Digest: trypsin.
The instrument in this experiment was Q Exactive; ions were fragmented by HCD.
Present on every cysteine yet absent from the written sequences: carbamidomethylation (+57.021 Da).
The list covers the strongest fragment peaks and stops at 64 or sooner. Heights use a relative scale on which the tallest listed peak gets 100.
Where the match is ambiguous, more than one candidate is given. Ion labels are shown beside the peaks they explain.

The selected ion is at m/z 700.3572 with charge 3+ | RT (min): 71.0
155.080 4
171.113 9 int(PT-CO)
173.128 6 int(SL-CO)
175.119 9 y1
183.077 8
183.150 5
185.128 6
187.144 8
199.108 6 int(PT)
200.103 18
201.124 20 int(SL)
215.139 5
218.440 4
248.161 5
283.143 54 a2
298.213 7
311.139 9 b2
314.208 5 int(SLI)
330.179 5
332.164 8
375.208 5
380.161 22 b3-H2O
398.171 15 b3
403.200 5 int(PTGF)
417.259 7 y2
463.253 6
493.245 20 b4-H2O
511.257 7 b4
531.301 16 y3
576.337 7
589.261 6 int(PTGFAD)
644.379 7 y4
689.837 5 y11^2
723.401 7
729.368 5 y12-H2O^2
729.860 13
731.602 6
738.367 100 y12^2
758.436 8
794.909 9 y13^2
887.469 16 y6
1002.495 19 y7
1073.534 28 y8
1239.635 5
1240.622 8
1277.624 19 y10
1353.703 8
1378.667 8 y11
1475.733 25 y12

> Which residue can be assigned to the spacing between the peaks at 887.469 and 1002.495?
The gap is 115.026, which matches aspartate (D), residue mass 115.027.

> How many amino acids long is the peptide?
Number of residues: 17.

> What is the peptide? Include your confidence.
- YFSLIPTGFADENINK(gg)R [99%]

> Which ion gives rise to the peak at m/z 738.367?
Identity of m/z 738.367: y12^2 - the last 12 residues (PTGFADENINKR), charge 2+.

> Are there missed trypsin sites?
It has none.

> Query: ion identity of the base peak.
m/z 738.367, ion y12^2, the last 12 residues (PTGFADENINKR), charge 2+.